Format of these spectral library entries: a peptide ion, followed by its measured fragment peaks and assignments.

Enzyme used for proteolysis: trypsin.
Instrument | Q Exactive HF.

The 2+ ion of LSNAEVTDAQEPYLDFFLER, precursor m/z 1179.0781
136.076(2) "Y immonium"
175.119(19) "y1"
201.123(2) "b2"
212.443(2)
273.119(2) "internal SNA"
315.129(2) "internal NAE"
315.166(2) "b3"
386.203(5) "b4"
402.162(7) "internal SNAE"
497.235(4) "b5-18"
515.246(12) "b5"
564.314(7) "y4"
711.382(42) "y5"
826.409(12) "y6"
1199.609(100) "y9"
1310.642(4) "y10-18"
1328.652(28) "y10"
1439.682(7) "y11-17"
1456.712(16) "y11"
1527.747(32) "y12"
1642.773(16) "y13"
1743.822(46) "y14"
1842.892(20) "y15"
How sure: 90%

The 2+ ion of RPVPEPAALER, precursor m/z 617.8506
157.108(27) "y1-18"
175.119(64) "y1"
213.318(9)
579.325(20) "b5"
588.325(21)
608.844(41) "p-18^2"
609.335(100) "p-17^2"
656.373(49) "y6"
715.337(3)
747.414(6) "b7"
773.363(10)
818.451(28) "b8"
882.468(41) "y8"
903.542(6) "a9"
931.538(10) "b9"
1032.583(13) "a10"
1060.578(39) "b10"
1078.589(88) "y10"
1175.642(9)
How sure: 99%

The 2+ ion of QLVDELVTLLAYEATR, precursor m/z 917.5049
136.076(4) "Y immonium"
175.119(14) "y1"
196.144(7)
197.128(21)
214.155(37) "a2"
224.139(8) "b2-18"
242.150(22) "b2"
245.076(26) "internal DE"
341.217(10) "b3"
438.234(8) "b4-18"
439.218(14) "b4-17"
568.261(14) "b5-17"
639.308(8) "y5"
710.346(33) "y6"
823.430(40) "y7"
862.466(4)
936.513(24) "y8"
1037.562(100) "y9"
1136.630(74) "y10"
1249.714(30) "y11"
1378.756(9) "y12"
1493.784(31) "y13"
1592.852(22) "y14"
How sure: 99%

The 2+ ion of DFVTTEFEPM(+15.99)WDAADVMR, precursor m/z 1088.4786
175.119(4) "y1"
185.092(11)
201.123(5) "internal VT"
235.107(34) "a2"
263.102(46) "b2"
306.159(2) "y2"
362.170(11) "b3"
405.227(21) "y3"
445.208(4) "b4-18"
463.218(4) "b4"
520.255(2) "y4"
528.245(2)
662.328(29) "y6"
777.355(2) "y7"
963.435(7) "y8"
1143.524(100) "y10-64"
1207.523(43) "y10"
1272.567(11) "y11-64"
1336.566(8) "y11"
1419.637(20) "y12-64"
1483.637(4) "y12"
1484.638(8) "y12 M+1"
1548.679(2) "y13-64"
1649.726(5) "y14-64"
How sure: 99%

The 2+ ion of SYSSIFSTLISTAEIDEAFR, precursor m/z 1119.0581
136.076(18) "Y immonium"
175.119(16) "y1"
201.123(3) "internal SI"
223.108(13) "a2"
251.102(18) "b2"
389.145(17)
407.156(19) "b4-18"
502.229(3)
520.239(7) "b5-18"
522.267(23) "y4"
750.378(3) "y6"
879.421(3) "y7"
950.458(23) "y8"
1051.506(22) "y9"
1138.538(100) "y10"
1251.621(61) "y11"
1364.705(25) "y12"
1465.755(12) "y13"
1473.700(17)
1552.786(31) "y14"
1699.853(25) "y15"
How sure: 99%